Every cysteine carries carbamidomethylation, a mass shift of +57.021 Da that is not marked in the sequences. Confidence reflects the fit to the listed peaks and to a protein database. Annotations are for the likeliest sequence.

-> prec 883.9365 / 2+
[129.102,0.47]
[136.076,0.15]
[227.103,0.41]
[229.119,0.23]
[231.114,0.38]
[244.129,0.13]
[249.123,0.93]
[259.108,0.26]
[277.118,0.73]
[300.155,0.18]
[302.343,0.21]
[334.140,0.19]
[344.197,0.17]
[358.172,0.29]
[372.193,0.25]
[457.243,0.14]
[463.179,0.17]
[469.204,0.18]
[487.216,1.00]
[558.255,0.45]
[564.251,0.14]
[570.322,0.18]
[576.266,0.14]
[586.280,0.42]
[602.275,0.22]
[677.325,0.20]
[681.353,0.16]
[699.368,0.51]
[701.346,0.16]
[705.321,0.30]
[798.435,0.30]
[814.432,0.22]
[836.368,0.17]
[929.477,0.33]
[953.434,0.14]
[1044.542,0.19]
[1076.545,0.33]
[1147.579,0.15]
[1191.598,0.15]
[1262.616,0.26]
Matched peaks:
- y5, 602.275
- y6 +V, 701.346
- y7 +L, 814.432
- y9 +MV, 1044.542
- y10 +F, 1191.598
- b2 +EF, 277.118
- b5 +LDA, 576.266
- b8 +FMV, 953.434
- y2-H2O, 227.103
- b2-H2O, 259.108
- b3-H2O, 372.193
- b4-H2O, 487.216
- b5-H2O, 558.255
- b6-H2O, 705.321
- b7-H2O, 836.368
- b10-H2O, 1147.579
- b11-NH3, 1262.616
- a2, 249.123
- int LD, 229.119
- int MV, 231.114
- int DK, 244.129
- int LDA, 300.155
- int DAF, 334.140
- int NDK, 358.172
- int VNDK, 457.243
Matches:
  EFLDAFMVLVNDKEP (prob. 90%)
Elemental formula: C81H123N17O25S
Calculated mass: 1765.8597 Da
Matched intensity: 66%
Cleavages seen: 6 of 14
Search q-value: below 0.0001
Order not fixed by the main ion series: E1-F2, L3-A5, M7-V8, N11-P15

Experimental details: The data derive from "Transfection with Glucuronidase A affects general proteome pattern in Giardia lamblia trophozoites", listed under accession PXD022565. The sample is from Giardia duodenalis assemblage B. Sample conditions: strain: WBC6; material: trophozoites; genotype: wild type (untransfected); medium: modified TYI-S-33. Digestion enzyme: trypsin. Which instrument and fragmentation? Q Exactive HF and HCD.